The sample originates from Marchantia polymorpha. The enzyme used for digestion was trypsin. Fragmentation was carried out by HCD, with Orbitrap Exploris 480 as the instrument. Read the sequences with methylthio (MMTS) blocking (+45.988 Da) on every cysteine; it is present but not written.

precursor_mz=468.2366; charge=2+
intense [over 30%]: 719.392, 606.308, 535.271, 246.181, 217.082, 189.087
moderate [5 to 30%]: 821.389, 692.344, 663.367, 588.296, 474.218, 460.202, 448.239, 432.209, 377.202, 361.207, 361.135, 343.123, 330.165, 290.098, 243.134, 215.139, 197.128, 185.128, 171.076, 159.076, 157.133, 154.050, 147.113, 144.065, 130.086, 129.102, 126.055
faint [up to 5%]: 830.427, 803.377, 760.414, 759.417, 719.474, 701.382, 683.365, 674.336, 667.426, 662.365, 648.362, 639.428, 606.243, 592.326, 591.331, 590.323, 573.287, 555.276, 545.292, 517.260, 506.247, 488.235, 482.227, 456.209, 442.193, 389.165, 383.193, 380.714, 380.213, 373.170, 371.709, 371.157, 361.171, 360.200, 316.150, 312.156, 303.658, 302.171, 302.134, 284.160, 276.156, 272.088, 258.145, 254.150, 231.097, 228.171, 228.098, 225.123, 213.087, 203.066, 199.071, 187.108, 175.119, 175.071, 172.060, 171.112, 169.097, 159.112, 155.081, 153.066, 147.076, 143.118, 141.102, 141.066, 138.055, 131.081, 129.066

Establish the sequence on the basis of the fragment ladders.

The precursor sits at m/z 468.2366 with charge 2+, so the neutral mass is 934.459 Da.

y series, read from the C-terminus, beginning at water plus a proton (19.018):
y1 147.113: +128.095 = K
y2 246.181: +99.068 = V
y3 361.207: +115.026 = D
y4 448.239: +87.032 = S
y5 535.271: +87.032 = S
y6 606.308: +71.037 = A
y7 719.392: +113.084 = L/I
What is left from the last y ion to MH+: 216.07 = a gap that may be D + T, or E + S (this step gives no order)

b ladder, starting at 1.007 for a proton, read from the N-terminus:
b2 217.082: +216.075 = a gap that may be D + T, or E + S (this step gives no order)
b3 330.165: +113.083 = L/I
b5 488.235: +158.070 = a gap that may be A + S, or G + T (this step gives no order)

Reading, N- to C-terminus: [216.075 Da]LASSDVK (unresolved stretches are given as masses). Each L may be isoleucine.

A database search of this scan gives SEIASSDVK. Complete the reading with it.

SE accounts for the 216.075 gap (calc. 216.075).
The peptide's calculated mass is 934.461 Da.

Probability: 0.99
Annotation:
y1-18	129.102
y1-17	130.086
int(AS-28)	131.081
int(AS-18)	141.066
int(SS-28)	147.076
y1	147.113
int(IA-28)	157.133
int(AS)	159.076
int(SS)	175.071
int(IA)	185.128
a2	189.087
b2-18	199.071
int(SD)	203.066
int(EI-28)	215.139
b2	217.082
int(EI-18)	225.123
y2-18	228.171
int(EI)	243.134
y2	246.181
int(SSD-18)	272.088
int(SSD)	290.098
int(SDV)	302.134
a3	302.171
y6^2	303.658
b3-18	312.156
b3	330.165
y7^2	360.200
int(ASSD)	361.135
y3	361.207
b4-18	383.193
int(SSDV)	389.165
y4	448.239
b5	488.235
y5-18	517.260
y5	535.271
y6-18	588.296
y6	606.308
y7-18	701.382
y7	719.392
y8-18	830.427